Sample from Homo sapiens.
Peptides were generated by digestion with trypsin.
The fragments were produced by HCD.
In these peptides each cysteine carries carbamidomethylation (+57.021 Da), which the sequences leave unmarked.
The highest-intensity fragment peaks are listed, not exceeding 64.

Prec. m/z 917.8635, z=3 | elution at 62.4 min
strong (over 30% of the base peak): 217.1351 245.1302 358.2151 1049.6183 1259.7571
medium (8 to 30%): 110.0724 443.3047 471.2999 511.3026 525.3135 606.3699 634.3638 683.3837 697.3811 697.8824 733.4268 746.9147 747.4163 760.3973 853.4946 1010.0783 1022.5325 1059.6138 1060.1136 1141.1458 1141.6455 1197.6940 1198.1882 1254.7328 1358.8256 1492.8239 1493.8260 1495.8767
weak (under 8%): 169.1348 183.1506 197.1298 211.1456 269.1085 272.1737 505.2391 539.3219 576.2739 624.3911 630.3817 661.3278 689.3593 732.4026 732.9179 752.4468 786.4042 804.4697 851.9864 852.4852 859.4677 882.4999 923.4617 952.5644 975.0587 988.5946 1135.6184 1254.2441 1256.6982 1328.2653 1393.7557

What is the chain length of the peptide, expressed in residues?
25 residues.

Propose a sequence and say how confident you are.
PFLLYVALAHMHVPLPVTQLPAAPR
Probability: 99%

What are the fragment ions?
110.0724 is immonium H; 169.1348 is int(VP-CO); 183.1506 is int(PL-CO); 197.1298 is int(VP); 211.1456 is int(PL); 217.1351 is a2; 245.1302 is b2; 269.1085 is int(HM); 272.1737 is y2; 358.2151 is b3; 443.3047 is a4; 471.2999 is b4; 505.2391 is int(HMHV); 511.3026 is y5; 525.3135 is y10++; 539.3219 is int(PVTQL); 606.3699 is a5; 624.3911 is y6; 630.3817 is y12++; 634.3638 is b5; 697.3811 is b12++; 697.8824 is b12++ M+1; 733.4268 is b6; 746.9147 is b13++; 747.4163 is b13++ M+1; 752.4468 is y7; 804.4697 is b7; 851.9864 is b15++; 852.4852 is b15++ M+1; 853.4946 is y8; 882.4999 is y16++; 952.5644 is y9; 988.5946 is b9; 1010.0783 is y19++; 1049.6183 is y10; 1059.6138 is y20++; 1060.1136 is y20++ M+1; 1141.1458 is y21++; 1141.6455 is y21++ M+1; 1197.6940 is y22++; 1198.1882 is y22++ M+1; 1256.6982 is b11; 1259.7571 is y12; 1358.8256 is y13; 1393.7557 is b12; 1492.8239 is b13; 1493.8260 is b13 M+1; 1495.8767 is y14

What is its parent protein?
Arylsulfatase G (ARSG, Q96EG1), residues 240 to 264.

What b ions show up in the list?
b2, b3, b4, b5, b6, b7, b9, b11, b12, b13 and b15.

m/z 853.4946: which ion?
m/z 853.4946 corresponds to y8, i.e. the last 8 residues (TQLPAAPR), charge 1+.